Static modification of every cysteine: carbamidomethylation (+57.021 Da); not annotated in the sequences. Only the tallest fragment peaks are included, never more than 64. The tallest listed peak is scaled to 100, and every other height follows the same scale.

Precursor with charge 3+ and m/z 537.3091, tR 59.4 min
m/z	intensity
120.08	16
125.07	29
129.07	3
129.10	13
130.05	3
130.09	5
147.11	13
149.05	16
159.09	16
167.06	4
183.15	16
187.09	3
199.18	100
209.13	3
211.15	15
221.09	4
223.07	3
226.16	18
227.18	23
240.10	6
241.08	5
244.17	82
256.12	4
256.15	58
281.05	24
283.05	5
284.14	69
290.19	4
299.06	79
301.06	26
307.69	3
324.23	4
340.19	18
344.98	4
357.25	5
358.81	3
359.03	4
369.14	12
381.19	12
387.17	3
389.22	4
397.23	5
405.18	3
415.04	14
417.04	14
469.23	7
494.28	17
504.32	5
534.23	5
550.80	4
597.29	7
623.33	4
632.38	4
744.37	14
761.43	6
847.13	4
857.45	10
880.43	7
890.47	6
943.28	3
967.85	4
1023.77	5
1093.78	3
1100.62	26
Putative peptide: LIPWPLEEQFIPK 99%
Modifications: none
Chemical formula: C80H120N16O19
Intensity explained: 48%
Backbone bonds with an ion: 10 of 12
Taxon: Homo sapiens
Neutral mass: 1608.905 Da
Stretches of unproven order: P5-L6
Marked peaks: 147.11 y1, 244.17 y2, 357.25 y3, 504.32 y4, 632.38 y5, 761.43 y6, 890.47 y7, 1100.62 y9, 550.80 y9++, 227.18 b2, 324.23 b3, 129.10 y1-H2O, 130.09 y1-NH3, 226.16 y2-H2O, 199.18 a2, 340.19 internal-PLE, 381.19 internal-PWP, 389.22 internal-QFI, 397.23 internal-IPW, 469.23 internal-PLEE, 494.28 internal-IPWP, 534.23 internal-EEQF, 597.29 internal-PLEEQ, 623.33 internal-PWPLE, 744.37 internal-PLEEQF, 120.08 immonium F, 159.09 immonium W

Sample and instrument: Species: Homo sapiens. Protein cleavage by trypsin. Spectra were acquired by HCD fragmentation.